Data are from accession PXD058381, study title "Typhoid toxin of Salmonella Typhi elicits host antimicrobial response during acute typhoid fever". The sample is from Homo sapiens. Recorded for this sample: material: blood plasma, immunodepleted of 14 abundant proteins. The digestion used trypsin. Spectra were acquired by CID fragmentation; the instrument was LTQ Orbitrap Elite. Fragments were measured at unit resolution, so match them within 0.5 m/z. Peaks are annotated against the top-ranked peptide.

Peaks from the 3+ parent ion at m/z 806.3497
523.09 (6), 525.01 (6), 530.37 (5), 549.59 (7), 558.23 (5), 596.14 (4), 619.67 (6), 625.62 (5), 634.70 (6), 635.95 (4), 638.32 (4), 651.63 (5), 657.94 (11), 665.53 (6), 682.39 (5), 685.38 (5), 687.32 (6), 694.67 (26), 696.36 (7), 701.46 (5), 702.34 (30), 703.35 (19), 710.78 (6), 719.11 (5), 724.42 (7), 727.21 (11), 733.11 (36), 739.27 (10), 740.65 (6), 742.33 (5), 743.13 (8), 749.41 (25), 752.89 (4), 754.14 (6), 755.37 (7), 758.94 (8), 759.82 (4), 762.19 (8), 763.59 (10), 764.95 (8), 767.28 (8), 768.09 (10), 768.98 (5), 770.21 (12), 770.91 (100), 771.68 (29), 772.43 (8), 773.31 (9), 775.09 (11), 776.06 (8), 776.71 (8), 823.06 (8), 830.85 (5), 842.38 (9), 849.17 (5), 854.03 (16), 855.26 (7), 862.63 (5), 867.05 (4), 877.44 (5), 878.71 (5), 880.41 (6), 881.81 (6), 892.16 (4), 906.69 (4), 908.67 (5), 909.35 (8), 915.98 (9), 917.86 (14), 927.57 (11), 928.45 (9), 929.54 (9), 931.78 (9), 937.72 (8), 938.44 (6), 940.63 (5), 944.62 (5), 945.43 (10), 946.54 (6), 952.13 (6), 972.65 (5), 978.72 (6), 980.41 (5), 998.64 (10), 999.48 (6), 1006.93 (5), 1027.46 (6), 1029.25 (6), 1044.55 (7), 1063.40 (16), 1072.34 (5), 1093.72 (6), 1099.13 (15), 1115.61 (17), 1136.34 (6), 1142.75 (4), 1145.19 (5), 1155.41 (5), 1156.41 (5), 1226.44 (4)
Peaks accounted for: {"702.34": "y6", "733.11": "y21³⁺", "768.09": "y15²⁺ or b7", "854.03": "y17²⁺", "917.86": "y18²⁺", "945.43": "y8", "946.54": "y8+i", "1044.55": "y9", "1099.13": "y21²⁺", "1115.61": "y10", "1155.41": "b12"}
Candidate sequences:
* GM[Dioxidation]DSC[Carbamidomethyl]KGDSGGAFAVQDPNDKTK | highly likely
Modified residues: dioxidation on M2 and carbamidomethylation on C5 | Formula: C96H153N29O40S2 | Calculated monoisotopic mass: 2416.0271 Da | Matched intensity: 18% | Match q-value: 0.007 | Observed mass: 2416.027 Da